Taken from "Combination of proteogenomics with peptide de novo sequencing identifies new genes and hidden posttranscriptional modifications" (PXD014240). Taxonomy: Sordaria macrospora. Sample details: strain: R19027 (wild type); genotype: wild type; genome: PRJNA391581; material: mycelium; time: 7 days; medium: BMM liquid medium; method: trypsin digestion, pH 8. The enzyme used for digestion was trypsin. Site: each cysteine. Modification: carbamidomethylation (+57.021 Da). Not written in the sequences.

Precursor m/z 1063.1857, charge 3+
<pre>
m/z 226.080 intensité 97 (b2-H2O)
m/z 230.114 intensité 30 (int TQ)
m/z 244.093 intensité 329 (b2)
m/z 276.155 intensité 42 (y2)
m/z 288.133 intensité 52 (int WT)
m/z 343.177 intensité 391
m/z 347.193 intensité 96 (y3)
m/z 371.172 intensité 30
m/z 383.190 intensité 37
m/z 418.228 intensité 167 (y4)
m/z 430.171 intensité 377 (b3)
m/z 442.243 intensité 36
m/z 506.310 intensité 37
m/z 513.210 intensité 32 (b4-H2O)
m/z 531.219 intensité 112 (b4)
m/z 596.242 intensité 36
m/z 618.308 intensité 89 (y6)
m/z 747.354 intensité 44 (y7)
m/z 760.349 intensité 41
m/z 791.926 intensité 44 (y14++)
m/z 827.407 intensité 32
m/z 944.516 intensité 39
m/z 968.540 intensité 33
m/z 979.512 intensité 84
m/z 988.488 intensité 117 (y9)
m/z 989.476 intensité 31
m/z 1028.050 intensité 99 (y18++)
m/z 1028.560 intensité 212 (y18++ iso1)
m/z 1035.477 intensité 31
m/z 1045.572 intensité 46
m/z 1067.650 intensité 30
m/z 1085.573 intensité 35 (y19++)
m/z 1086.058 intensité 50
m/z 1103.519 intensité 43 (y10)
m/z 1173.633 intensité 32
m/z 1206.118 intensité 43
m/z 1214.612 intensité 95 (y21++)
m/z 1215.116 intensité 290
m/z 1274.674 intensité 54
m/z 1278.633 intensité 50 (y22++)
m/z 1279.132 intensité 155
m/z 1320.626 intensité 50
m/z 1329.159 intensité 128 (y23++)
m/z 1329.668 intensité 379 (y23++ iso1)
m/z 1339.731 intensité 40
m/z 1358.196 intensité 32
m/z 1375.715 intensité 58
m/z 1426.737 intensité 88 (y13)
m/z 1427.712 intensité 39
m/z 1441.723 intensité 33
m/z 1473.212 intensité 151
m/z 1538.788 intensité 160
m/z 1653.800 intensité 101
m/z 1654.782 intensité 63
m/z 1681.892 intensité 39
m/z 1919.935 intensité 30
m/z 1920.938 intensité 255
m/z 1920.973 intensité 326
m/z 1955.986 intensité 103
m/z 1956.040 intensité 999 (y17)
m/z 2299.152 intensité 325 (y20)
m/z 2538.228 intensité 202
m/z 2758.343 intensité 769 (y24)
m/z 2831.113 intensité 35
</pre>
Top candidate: NEWTTQEEDVPYLRPLIDQIEAEAAEK
Assignment confidence: very high
Alternatives: none in contention
Modified residues: none; Elemental formula: C140H215N35O50; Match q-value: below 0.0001; Protein's organism: Sordaria macrospora; Neutral mass: 3186.535 Da; Stretches of unproven order: N1-E2, P11-L13, P15-I17, Q19-I20, A22-E23, E26-K27
Apparently also in the isolation window: GVWVPSPTFFTTSSPSTFSSTQPAVDYTTQTSHTLFLAR (4+), giving b3 343.177, b4 442.243, y4 506.310, y9 1045.572, y10 1173.633, y11 1274.674, y13 1538.788, y17 1920.973